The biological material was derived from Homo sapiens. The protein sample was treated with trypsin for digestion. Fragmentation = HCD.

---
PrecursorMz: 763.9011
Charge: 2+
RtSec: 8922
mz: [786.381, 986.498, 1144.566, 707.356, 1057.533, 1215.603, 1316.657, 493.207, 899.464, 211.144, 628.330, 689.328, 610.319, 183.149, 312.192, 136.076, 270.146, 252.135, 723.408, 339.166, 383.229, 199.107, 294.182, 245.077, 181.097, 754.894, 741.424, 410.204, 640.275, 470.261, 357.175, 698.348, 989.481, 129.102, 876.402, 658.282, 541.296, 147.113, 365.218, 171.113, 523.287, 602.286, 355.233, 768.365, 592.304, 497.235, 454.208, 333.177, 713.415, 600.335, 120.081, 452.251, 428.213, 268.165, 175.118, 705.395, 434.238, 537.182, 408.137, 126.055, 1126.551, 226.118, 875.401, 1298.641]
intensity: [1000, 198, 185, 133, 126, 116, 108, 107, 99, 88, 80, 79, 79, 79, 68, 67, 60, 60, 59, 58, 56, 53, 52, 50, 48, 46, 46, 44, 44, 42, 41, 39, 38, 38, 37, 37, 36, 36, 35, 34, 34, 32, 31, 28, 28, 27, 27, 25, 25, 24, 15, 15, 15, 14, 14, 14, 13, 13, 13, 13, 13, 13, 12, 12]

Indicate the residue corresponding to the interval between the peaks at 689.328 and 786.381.
The peaks are 97.053 apart, matching proline (P) with residue mass 97.053.

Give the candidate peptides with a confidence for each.
LPTASASLPPVC(cam)GEK 0.99

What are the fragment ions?
y1: 147.113
y3: 333.177
y4: 493.207
y6: 689.328
y7: 786.381
y8: 899.464
y9: 986.498
y10: 1057.533
y11: 1144.566
y12: 1215.603
y13: 1316.657
y14++: 707.356
b2: 211.144
b3: 312.192
b4: 383.229
b5: 470.261
b6: 541.296
b7: 628.330
y1-H2O: 129.102
y7-H2O: 768.365
y11-H2O: 1126.551
y13-H2O: 1298.641
y14-H2O++: 698.348
b3-H2O: 294.182
b4-H2O: 365.218
b5-H2O: 452.251
b6-H2O: 523.287
b7-H2O: 610.319
b8-H2O: 723.408
a2: 183.149
a4: 355.233
a7: 600.335
precursor-H2O++: 754.894
int PT-CO: 171.113
int PT-H2O: 181.097
int PT: 199.107
int PTA-H2O: 252.135
int PTA: 270.146
int PTAS: 357.175
int PTASA: 428.213
int PPVC(cam)GE: 640.275

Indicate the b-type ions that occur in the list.
b2, b3, b4, b5, b6 and b7.